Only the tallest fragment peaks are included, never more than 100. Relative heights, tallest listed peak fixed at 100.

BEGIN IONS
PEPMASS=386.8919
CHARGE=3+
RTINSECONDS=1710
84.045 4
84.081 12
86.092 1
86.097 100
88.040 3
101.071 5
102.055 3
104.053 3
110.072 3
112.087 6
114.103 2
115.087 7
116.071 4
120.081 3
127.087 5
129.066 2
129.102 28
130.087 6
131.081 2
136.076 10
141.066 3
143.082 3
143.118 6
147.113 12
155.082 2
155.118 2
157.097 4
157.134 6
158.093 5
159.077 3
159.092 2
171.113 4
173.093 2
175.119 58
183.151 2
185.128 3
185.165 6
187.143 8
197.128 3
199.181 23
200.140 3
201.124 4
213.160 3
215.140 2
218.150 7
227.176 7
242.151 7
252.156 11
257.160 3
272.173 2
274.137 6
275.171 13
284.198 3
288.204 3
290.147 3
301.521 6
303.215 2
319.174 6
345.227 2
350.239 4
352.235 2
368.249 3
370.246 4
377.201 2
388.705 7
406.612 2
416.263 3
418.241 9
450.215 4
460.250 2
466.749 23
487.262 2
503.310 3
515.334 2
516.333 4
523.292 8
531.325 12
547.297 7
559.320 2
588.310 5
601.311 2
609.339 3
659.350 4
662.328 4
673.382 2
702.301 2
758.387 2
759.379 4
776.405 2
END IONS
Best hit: LLGVSADTARR
Confidence in the match: 99%
Other contenders: -
Chemical formula: C48H87N17O16
Error: +1.9 ppm
Intensity explained: 54%
Backbone bonds with an ion: 6 of 10
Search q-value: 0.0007
Protein match: Helix-turn-helix transcriptional regulator (OGH68_29900, A0ABY6IE29)
Position in protein: 12-22
Organism: Streptomyces peucetius
Precursor neutral mass: 1157.654 Da
Ions assigned: 86.097 (Imm-L/I), 88.040 (Imm-D), 112.087 (Imm-R-NH3), 129.102 (GV-CO internal), 131.081 (SA-CO internal), 141.066 (SA-H2O internal), 143.118 (LG-CO internal), 155.082 (TA-H2O internal), 157.097 (GV internal), 158.093 (y1-NH3), 159.077 (SA internal), 171.113 (LG internal), 173.093 (TA internal), 175.119 (y1), 199.181 (a2), 227.176 (b2), 252.156 (y4 2+), 284.198 (b3), 388.705 (y7 2+), 466.749 (y9 2+), 503.310 (y4), 523.292 (y10 2+), 601.311 (y5-NH3), 758.387 (y7-H2O), 759.379 (y7-NH3), 776.405 (y7)

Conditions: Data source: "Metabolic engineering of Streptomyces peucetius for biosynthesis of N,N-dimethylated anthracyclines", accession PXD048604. This sample is of Streptomyces peucetius subsp. caesius origin. Enzyme: trypsin. Instrument = Q Exactive HF; fragmentation = HCD.